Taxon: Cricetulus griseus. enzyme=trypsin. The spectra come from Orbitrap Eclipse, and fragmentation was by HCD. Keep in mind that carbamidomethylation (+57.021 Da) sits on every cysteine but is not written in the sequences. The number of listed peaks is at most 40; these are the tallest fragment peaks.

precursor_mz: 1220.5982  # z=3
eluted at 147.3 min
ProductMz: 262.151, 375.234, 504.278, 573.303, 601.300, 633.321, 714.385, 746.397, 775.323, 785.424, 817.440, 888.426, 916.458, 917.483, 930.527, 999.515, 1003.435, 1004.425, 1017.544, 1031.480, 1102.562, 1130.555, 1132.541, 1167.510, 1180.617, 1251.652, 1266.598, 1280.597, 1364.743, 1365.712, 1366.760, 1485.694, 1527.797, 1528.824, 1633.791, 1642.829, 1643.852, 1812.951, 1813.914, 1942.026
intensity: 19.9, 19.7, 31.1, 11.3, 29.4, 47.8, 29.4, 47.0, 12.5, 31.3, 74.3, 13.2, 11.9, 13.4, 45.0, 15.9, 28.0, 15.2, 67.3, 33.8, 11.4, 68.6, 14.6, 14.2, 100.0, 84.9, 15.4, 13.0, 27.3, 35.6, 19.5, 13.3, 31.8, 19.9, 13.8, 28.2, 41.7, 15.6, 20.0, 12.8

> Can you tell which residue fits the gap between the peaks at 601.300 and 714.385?
They sit 113.085 apart, and that matches leucine or isoleucine (L/I) (residue mass 113.084).

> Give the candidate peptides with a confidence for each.
MGELGLLAMDVPEEFSGAGLDYLAYSIALEEISR (confidence 99%)

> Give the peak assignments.
262.151 -> y2, 375.234 -> y3, 504.278 -> y4, 633.321 -> y5, 746.397 -> y6, 817.440 -> y7, 930.527 -> y8, 1017.544 -> y9, 1180.617 -> y10, 1251.652 -> y11, 1364.743 -> y12, 1527.797 -> y13, 1642.829 -> y14, 1812.951 -> y16, 601.300 -> b6, 714.385 -> b7, 785.424 -> b8, 916.458 -> b9, 1031.480 -> b10, 1130.555 -> b11, 1485.694 -> b14, 573.303 -> a6, 1102.562 -> a11

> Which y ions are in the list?
y2, y3, y4, y5, y6, y7, y8, y9, y10, y11, y12, y13, y14 and y16.

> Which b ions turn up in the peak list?
b6, b7, b8, b9, b10, b11 and b14.